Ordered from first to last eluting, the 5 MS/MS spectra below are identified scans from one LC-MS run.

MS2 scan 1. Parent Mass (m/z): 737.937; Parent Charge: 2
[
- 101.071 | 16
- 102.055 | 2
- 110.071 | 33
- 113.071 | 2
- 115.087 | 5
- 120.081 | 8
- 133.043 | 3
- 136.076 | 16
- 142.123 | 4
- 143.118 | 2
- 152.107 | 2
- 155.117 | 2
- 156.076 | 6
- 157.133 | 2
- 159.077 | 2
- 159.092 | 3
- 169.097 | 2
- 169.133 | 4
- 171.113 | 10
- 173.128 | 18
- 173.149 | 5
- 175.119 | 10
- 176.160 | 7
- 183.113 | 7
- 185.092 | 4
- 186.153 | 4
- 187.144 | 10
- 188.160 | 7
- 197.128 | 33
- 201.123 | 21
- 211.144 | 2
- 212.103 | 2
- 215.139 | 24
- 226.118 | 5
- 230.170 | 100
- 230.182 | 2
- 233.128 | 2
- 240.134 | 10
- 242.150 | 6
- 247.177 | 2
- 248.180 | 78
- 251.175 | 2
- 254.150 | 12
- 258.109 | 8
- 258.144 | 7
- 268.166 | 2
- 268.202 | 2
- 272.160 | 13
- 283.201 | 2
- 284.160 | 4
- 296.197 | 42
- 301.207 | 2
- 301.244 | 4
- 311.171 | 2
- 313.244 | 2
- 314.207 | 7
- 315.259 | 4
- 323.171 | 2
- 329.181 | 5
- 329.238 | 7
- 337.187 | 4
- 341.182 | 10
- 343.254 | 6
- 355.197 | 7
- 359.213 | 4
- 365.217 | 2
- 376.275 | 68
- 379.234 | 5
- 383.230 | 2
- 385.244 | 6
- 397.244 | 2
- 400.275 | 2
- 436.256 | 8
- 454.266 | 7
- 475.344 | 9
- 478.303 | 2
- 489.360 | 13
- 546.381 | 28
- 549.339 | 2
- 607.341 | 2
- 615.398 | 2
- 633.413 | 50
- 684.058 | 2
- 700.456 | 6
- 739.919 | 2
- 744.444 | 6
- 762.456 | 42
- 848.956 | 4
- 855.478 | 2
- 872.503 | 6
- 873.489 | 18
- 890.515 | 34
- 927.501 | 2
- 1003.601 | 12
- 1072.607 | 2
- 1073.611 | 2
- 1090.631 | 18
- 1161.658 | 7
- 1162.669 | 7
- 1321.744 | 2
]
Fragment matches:
376.275: y1 +K(tmt)
489.360: y2 +L
546.381: y3 +G
633.413: y4 +S
762.456: y5 +E
890.515: y6 +Q
1003.601: y7 +L
1090.631: y8 +S
1161.658: y9 +A
215.139: b2 +LT
314.207: b3 +V
385.244: b4 +A
615.398: y4-H2O
744.444: y5-H2O
872.503: y6-H2O
873.489: y6-NH3
1073.611: y8-NH3
197.128: b2-H2O
296.197: b3-H2O
454.266: b5-H2O
187.144: a2
143.118: int VA-CO
159.077: int AS
171.113: int VA
173.128: int TV-CO
183.113: int TV-H2O
201.123: int TV
240.134: int VAS-H2O
242.150: int LQ
254.150: int TVA-H2O
258.109: int QE
258.144: int VAS
272.160: int TVA
311.171: int SLQ-H2O
329.181: int SLQ
101.071: Q immonium
102.055: E immonium
230.170: intact tag
1162.669: y9 M+1
Best candidate: LTVASLQESGLK(tmt)
P(correct): 99%
Other possibilities: n/a
Theoretical neutral mass: 1473.8605 Da | Share of listed intensity explained: 66% | Organism: Oreochromis niloticus

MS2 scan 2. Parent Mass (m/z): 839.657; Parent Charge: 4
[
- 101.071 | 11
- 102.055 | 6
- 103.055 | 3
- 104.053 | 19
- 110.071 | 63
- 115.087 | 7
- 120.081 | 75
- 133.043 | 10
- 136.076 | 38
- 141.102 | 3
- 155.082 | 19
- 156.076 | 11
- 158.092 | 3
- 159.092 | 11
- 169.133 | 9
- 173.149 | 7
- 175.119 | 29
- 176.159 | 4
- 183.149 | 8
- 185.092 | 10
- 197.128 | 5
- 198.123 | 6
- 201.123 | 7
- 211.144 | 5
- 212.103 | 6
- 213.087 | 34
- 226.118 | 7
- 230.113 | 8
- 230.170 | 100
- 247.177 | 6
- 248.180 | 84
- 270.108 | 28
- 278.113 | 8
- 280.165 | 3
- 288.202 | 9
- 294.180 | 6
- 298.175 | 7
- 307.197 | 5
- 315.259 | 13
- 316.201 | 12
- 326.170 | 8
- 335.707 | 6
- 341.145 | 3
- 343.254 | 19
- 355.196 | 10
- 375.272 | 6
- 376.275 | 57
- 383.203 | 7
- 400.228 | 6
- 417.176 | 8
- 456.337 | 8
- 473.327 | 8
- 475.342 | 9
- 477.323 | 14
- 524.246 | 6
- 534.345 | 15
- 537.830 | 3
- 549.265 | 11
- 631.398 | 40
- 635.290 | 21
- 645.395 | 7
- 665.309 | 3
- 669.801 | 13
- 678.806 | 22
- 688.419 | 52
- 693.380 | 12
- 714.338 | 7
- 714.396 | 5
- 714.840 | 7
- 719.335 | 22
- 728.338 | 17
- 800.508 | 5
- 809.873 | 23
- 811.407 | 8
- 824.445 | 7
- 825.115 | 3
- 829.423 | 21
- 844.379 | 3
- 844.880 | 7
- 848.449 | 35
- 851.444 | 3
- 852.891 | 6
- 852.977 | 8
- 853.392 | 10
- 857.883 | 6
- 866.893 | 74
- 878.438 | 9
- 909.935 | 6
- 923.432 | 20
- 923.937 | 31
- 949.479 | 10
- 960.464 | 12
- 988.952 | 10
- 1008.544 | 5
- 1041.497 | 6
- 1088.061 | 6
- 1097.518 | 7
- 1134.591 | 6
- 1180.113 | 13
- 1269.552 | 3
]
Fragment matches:
376.275: y1 +K(tmt)
477.323: y2 +T
534.345: y3 +G
631.398: y4 +P
316.201: y4++
688.419: y5 +G
848.449: y6 +C(cam)
343.254: b1 +(tmt)-L
714.396: b4 +NQE
829.423: b5 +D
960.464: b6 +M
1097.518: b7 +H
549.265: b7++
635.290: b9++ +GD
678.806: b10++ +S
728.338: b11++ +V
809.873: b12++ +Y
866.893: b13++ +N
923.432: b14++ +I
988.952: b15++ +M
307.197: y4-H2O++
335.707: y5-H2O++
669.801: b10-H2O++
719.335: b11-H2O++
857.883: b13-H2O++
315.259: a1
155.082: int GP
185.092: int PD-CO
212.103: int GPG
213.087: int PD
270.108: int GPD
278.113: int YN
326.170: int PDI
417.176: int FGPD
101.071: Q immonium
102.055: E immonium
104.053: M immonium
110.071: H immonium
120.081: F immonium
133.043: C(cam) immonium
136.076: Y immonium
230.170: intact tag
923.937: b14++ M+1
Best candidate: (tmt)-LNQEDMHGDSVYNIMFGPDIC(cam)GPGTK(tmt) as its M+2 isotope
P(correct): 99%
Other possibilities: n/a
Theoretical neutral mass: 3352.5932 Da | Share of listed intensity explained: 68% | Organism: Oreochromis niloticus

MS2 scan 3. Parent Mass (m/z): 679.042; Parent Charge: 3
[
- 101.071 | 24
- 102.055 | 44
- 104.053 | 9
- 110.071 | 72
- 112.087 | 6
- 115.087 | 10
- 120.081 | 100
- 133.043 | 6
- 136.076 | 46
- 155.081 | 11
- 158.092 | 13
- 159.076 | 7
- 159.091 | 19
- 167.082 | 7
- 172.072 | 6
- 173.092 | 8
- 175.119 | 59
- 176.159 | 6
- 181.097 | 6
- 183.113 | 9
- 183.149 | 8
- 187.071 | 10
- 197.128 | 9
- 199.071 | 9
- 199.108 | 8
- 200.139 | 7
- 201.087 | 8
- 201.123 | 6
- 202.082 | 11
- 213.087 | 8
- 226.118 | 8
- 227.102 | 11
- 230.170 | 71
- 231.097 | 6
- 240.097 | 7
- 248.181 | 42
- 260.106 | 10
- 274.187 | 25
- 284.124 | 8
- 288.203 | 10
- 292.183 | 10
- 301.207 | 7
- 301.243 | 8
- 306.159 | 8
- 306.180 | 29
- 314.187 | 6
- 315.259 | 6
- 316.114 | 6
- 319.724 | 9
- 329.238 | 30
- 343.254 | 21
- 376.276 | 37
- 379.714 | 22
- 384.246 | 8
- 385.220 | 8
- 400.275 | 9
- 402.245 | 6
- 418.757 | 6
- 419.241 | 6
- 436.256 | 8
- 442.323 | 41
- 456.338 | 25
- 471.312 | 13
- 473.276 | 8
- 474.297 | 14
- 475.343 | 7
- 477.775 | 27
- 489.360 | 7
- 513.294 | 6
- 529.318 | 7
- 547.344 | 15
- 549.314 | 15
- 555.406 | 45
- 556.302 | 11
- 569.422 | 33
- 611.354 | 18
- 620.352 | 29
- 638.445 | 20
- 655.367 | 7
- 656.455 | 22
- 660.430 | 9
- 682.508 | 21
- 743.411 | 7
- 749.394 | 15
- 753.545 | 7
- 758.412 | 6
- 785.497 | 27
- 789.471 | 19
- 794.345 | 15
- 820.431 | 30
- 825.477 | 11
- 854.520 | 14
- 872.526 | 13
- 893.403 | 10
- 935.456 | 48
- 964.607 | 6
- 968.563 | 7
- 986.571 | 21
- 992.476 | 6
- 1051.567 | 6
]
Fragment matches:
175.119: y1 +R
288.203: y2 +L
402.245: y3 +N
549.314: y4 +F
620.352: y5 +A
749.394: y6 +E
820.431: y7 +A
935.456: y8 +D
329.238: b1 +(tmt)-V
442.323: b2 +L
555.406: b3 +L
656.455: b4 +T
785.497: b5 +E
872.526: b6 +S
986.571: b7 +N
158.092: y1-NH3
385.220: y3-NH3
638.445: b4-H2O
854.520: b6-H2O
968.563: b7-H2O
301.243: a1
316.114: int DAE
102.055: E immonium
112.087: R-NH3 immonium
120.081: F immonium
230.170: intact tag
Best candidate: (tmt)-VLLTESNIDAEAFNLR as its M+1 isotope
P(correct): 99%
Other possibilities: n/a
Theoretical neutral mass: 2033.0996 Da | Share of listed intensity explained: 43% | Organism: Oreochromis niloticus

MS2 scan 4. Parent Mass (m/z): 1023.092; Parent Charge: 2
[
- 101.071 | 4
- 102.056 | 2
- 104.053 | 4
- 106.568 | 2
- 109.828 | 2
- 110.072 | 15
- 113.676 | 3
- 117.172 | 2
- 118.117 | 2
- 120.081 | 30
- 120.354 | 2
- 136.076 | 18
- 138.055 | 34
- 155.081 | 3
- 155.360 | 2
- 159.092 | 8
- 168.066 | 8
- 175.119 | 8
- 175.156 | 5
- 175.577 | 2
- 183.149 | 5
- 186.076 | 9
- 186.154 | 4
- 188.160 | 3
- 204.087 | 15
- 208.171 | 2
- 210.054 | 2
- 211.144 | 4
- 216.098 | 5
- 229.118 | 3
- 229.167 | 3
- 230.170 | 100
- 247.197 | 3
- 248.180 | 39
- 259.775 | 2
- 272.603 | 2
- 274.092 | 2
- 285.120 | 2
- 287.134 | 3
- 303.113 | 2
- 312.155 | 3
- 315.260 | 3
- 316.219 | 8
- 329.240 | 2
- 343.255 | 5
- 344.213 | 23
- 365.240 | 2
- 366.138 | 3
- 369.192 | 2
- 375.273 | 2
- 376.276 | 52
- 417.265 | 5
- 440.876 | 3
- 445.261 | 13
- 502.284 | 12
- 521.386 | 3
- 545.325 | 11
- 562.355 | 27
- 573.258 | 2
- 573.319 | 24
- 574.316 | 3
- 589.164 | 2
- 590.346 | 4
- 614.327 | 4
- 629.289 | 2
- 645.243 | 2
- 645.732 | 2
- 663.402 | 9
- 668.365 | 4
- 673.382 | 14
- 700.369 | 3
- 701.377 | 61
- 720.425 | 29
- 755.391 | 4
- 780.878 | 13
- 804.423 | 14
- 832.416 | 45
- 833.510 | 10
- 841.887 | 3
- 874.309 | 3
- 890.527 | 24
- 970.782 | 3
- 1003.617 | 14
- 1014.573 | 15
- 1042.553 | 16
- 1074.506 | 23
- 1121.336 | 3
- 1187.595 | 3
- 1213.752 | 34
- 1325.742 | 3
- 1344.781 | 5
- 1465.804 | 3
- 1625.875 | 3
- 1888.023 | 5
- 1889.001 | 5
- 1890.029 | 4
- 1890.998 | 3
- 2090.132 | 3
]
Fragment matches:
376.276: y1 +K(tmt)
562.355: y2 +W
663.402: y3 +T
720.425: y4 +G
833.510: y5 +L
890.527: y6 +G
1003.617: y7 +L
1213.752: y9 +PI
1344.781: y10 +M
344.213: b1 +(tmt)-N
445.261: b2 +T
502.284: b3 +G
573.319: b4 +A
701.377: b5 +Q
832.416: b6 +M
1042.553: b8 +PI
1325.742: b11 +LGL
545.325: y2-NH3
1465.804: b13-H2O
316.219: a1
417.265: a2
673.382: a5
804.423: a6
1014.573: prec-NH3++
183.149: int PI-CO
211.144: int PI
101.071: Q immonium
104.053: M immonium
159.092: W immonium
230.170: intact tag
Best candidate: (tmt)-NTGAQMPILGLGTWK(tmt)
P(correct): 90%
Other possibilities: n/a
Theoretical neutral mass: 2044.1545 Da | Share of listed intensity explained: 61% | Organism: Oreochromis niloticus

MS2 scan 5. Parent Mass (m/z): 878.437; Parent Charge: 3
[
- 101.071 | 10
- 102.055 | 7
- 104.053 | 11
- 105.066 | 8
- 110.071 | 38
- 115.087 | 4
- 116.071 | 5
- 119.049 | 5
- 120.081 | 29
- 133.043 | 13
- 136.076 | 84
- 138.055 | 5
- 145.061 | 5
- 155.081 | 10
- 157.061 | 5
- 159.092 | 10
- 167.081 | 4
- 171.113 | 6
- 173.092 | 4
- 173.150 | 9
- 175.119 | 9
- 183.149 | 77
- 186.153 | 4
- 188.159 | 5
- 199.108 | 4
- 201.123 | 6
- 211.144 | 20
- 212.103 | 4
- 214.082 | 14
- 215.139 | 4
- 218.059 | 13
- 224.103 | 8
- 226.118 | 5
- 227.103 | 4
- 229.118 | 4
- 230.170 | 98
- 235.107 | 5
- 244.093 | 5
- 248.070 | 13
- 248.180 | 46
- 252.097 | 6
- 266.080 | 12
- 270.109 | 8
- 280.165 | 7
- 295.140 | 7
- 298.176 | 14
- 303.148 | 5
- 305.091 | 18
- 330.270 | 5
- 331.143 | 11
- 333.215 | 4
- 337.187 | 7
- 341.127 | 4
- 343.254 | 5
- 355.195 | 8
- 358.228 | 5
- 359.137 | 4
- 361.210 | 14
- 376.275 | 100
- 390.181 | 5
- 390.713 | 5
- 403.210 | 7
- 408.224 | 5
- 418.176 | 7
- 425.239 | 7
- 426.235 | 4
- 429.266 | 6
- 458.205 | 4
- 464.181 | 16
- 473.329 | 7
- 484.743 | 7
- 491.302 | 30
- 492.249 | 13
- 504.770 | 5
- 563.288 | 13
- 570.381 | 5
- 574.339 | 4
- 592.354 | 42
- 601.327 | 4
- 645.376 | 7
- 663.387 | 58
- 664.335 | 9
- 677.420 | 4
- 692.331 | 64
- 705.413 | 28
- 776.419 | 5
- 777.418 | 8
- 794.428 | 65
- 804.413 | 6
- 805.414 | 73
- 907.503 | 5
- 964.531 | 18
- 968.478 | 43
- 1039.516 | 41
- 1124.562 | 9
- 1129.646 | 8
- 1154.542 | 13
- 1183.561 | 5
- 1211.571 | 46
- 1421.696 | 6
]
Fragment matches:
376.275: y1 +K(tmt)
491.302: y2 +D
592.354: y3 +T
663.387: y4 +A
794.428: y5 +M
907.503: y6 +I
964.531: y7 +G
1124.562: y8 +C(cam)
361.210: b1 +(tmt)-M
492.249: b2 +M
563.288: b3 +A
692.331: b4 +E
805.414: b5 +I
968.478: b6 +Y
1039.516: b7 +A
1154.542: b8 +N(deam)
1211.571: b9 +G
1421.696: b11 +PI
574.339: y3-H2O
645.376: y4-H2O
776.419: y5-H2O
333.215: a1
664.335: a4
777.418: a5
1183.561: a9
155.081: int GP
171.113: int GI
173.092: int AT
183.149: int PI-CO
201.123: int IS
211.144: int PI
218.059: int C(cam)G
235.107: int YA
244.093: int AN(deam)G
248.070: int SC(cam)
270.109: int N(deam)GP
280.165: int PIS-H2O
298.176: int PIS
305.091: int SC(cam)G
331.143: int C(cam)GI
355.195: int GPIS
418.176: int ISC(cam)G
458.205: int PISC(cam)
102.055: E immonium
104.053: M immonium
133.043: C(cam) immonium
136.076: Y immonium
230.170: intact tag
Best candidate: (tmt)-MMAEIYAN(deam)GPISC(cam)GIMATDK(tmt) as its M+1 isotope
P(correct): 90%
Other possibilities: n/a
Theoretical neutral mass: 2631.2822 Da | Share of listed intensity explained: 72% | Organism: Oreochromis niloticus

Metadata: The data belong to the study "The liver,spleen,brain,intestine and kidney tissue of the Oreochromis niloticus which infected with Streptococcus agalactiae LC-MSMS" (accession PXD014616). The analysed material came from Oreochromis niloticus niloticus. Sample details: fraction: 10. Enzyme used for proteolysis: trypsin. Mass spectrometer: Q Exactive. Fragmentation method: HCD.